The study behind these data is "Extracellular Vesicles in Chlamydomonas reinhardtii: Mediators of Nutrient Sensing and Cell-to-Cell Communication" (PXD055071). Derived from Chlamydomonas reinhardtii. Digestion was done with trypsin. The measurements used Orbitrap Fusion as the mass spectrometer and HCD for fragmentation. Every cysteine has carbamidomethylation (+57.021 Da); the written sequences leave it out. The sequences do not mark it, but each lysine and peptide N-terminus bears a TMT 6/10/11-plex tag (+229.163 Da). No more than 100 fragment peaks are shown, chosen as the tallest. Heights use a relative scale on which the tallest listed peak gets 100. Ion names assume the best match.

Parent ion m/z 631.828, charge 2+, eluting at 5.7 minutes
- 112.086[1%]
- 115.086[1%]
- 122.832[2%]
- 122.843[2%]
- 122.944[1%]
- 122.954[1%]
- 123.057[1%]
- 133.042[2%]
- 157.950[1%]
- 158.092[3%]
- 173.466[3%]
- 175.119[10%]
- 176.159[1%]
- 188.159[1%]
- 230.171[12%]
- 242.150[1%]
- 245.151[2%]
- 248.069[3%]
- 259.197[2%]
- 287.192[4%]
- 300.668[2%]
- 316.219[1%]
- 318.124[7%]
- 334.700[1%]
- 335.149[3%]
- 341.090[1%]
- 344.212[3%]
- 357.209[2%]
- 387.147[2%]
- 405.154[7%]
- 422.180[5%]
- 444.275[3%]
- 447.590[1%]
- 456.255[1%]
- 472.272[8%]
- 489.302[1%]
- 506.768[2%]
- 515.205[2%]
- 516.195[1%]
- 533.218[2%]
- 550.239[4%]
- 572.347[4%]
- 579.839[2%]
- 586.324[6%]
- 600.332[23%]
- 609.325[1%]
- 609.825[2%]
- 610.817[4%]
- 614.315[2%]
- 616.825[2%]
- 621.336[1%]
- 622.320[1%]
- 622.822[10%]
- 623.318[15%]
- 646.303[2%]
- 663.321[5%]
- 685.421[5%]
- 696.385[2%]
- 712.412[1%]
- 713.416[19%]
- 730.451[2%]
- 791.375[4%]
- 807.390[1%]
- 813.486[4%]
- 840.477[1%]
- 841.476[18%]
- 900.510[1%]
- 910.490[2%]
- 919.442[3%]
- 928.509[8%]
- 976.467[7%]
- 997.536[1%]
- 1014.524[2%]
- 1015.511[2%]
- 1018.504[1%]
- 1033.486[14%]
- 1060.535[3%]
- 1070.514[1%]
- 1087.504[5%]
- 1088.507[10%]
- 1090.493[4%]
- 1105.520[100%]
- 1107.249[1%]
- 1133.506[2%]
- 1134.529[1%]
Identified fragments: b4 at 600.332; b5 at 713.416; b6 at 841.476; prec-NH3++ at 623.318; intact tag at 230.171; y1 at 175.119; prec-H2O++ at 622.822; b3 at 472.272; b7 at 928.509; y3-NH3 at 405.154; y8 at 976.467; y2-NH3 at 318.124; a5 at 685.421; y3 at 422.180; y5 at 663.321; y6 at 791.375; y4 at 550.239; b1 at 287.192; y1-NH3 at 158.092; internal SC at 248.069; b2 at 344.212; y7 at 919.442; y2 at 335.149; a3 at 444.275; b7-H2O at 910.490; immonium C(cam) at 133.042; a1 at 259.197; y5-NH3 at 646.303; y4-NH3 at 533.218; b5-NH3 at 696.385; immonium R-NH3 at 112.086; a7 at 900.510; a2 at 316.219; internal QL at 242.150; b8-H2O at 1070.514
Putative IDs:
1. GGQQLQSCR: 0.99
Calculated mass: 1261.6400 Da
Matched intensity: 49%
Cleavages seen: 8 of 8
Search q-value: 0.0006
Measured neutral mass: 1261.641 Da